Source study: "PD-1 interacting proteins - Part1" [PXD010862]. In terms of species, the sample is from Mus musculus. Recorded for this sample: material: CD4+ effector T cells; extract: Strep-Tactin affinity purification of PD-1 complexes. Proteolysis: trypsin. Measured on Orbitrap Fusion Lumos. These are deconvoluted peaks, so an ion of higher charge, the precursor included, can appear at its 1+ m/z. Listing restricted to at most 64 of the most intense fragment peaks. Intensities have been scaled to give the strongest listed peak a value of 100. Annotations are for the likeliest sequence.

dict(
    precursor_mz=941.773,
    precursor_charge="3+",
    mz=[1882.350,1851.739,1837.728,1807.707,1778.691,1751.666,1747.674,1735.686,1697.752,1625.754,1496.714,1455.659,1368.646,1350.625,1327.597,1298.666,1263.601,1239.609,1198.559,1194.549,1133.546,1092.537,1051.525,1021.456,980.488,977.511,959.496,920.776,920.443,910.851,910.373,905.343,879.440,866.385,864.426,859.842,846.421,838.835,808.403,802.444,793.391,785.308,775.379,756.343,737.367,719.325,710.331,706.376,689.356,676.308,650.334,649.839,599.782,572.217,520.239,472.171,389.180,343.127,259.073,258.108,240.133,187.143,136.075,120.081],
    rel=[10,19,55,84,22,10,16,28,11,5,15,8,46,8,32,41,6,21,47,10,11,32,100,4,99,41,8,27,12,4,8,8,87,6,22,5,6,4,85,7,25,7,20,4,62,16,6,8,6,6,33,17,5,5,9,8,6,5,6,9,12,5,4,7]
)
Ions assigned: 650.334 y6; 737.367 y7; 808.403 y8; 879.440 y9; 980.488 y10; 1051.525 y11; 1198.559 y12; 599.782 y12++; 1327.597 y13; 1455.659 y14; 866.385 y16++; 793.391 b6; 864.426 b7; 977.511 b8; 1092.537 b9; 1239.609 b10; 1368.646 b11; 1496.714 b12; 1625.754 b13; 1263.601 y13-CH4SO; 719.325 y14-H2O++; 240.133 b2-H2O; 676.308 b5-H2O; 775.379 b6-H2O; 846.421 b7-H2O; 959.496 b8-H2O; 1350.625 b11-H2O; 920.443 prec-CH4SO+++; 258.108 internal EQ; 120.081 imm. F; 136.075 imm. Y; 920.776 prec-CH4SO+++ isotope
Hits:
- EKLC[Carbamidomethyl]YVALDFEQEM[Oxidation]ATAASSSSLEK [almost certain]
Molecular formula: C120H191N29O45S2
Matched intensity: 67%
Bonds covered: 14 of 24
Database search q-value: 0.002
Measured neutral mass: 2822.297 Da